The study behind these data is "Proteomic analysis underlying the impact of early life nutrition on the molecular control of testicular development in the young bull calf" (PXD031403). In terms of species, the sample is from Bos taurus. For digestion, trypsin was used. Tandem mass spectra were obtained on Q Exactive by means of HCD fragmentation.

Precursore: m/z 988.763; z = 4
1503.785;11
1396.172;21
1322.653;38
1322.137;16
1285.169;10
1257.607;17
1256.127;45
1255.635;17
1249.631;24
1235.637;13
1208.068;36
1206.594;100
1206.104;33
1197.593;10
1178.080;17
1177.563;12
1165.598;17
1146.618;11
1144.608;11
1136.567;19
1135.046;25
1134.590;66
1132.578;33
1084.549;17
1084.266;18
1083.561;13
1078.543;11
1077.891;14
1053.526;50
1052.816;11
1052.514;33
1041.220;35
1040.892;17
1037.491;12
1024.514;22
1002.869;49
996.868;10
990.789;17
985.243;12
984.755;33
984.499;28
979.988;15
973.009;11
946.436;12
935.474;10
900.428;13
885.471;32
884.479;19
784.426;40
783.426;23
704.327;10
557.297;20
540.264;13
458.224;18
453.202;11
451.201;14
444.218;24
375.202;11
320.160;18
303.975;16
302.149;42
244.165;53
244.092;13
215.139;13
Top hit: LTDQVM(+15.99)QNPQVLAALQERLDNVSHTPSSYIETLPK
P(correct): 0.90
Modified residues: oxidation on M6; Elemental formula: C171H279N47O58S; Monoisotopic mass: 3951.0048 Da; Bonds covered: 13 of 34; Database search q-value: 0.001; Source protein: Nucleosome assembly protein 1-like 4 (NAP1L4, Q2TA40); Residues: 27-61
Explained peaks: 215.139 -> b2; 244.165 -> y2; 458.224 -> b4; 540.264 -> b5-NH3; 557.297 -> b5; 704.327 -> b6; 946.436 -> b8; 984.499 -> p-NH3⁴⁺; 984.755 -> p-NH3⁴⁺+i; 1002.869 -> y27³⁺; 1040.892 -> y28³⁺; 1041.220 -> y28³⁺+i; 1083.561 -> y29³⁺; 1084.549 -> y19-H2O²⁺; 1132.578 -> y30³⁺; 1134.590 -> y10; 1165.598 -> b31³⁺; 1197.593 -> b21²⁺; 1235.637 -> y11; 1249.631 -> y22²⁺; 1285.169 -> y23²⁺; 1503.785 -> y27²⁺